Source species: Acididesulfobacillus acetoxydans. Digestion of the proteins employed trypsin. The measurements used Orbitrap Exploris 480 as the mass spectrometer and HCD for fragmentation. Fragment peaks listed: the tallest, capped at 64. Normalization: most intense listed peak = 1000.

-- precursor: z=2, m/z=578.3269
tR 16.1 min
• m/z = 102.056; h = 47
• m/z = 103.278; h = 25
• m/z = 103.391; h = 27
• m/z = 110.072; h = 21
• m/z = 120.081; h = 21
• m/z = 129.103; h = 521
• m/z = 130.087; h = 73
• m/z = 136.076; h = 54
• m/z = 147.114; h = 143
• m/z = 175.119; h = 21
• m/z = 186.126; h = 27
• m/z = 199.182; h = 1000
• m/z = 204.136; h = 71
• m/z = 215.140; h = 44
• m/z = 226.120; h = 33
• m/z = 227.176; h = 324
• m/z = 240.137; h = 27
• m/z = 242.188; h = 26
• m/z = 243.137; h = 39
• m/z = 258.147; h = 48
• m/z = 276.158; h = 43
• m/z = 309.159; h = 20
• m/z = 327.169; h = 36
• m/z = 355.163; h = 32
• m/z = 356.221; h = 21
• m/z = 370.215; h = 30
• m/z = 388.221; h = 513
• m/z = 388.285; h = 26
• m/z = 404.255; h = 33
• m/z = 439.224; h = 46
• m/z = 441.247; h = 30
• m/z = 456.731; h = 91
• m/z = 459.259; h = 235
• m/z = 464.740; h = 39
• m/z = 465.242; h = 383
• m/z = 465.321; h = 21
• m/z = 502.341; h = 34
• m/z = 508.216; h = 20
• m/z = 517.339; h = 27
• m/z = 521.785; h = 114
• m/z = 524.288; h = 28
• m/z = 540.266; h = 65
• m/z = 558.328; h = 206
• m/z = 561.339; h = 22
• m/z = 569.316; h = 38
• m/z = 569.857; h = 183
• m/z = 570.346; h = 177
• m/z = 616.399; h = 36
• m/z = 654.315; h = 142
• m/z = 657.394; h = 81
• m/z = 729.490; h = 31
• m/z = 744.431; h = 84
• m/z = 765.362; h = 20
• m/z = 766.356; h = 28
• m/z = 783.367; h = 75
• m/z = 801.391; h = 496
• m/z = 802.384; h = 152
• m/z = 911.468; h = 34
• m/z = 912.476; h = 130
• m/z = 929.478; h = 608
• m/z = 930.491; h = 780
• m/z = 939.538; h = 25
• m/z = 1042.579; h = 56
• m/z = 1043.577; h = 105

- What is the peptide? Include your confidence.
  LIKFNTYEK
Confidence: 99%

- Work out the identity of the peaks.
  102.056 → E immonium
120.081 → F immonium
129.103 → y1-H2O
130.087 → y1-NH3
136.076 → Y immonium
147.114 → y1
199.182 → a2
227.176 → b2
242.188 → internal-IK
258.147 → y2-H2O
276.158 → y2
439.224 → y3
456.731 → y7-NH3 2+
465.242 → y7 2+
502.341 → b4
521.785 → y8 2+
540.266 → y4
569.316 → p-H2O 2+
654.315 → y5
783.367 → y6-H2O
801.391 → y6
911.468 → y7-H2O
929.478 → y7
Probably co-isolated: LLEGSVVAPGSK (2+), giving b3 356.221, y4 388.221, y5 459.259, y6 558.328, y7 657.394, y8 744.431, y10 930.491, y11 1043.577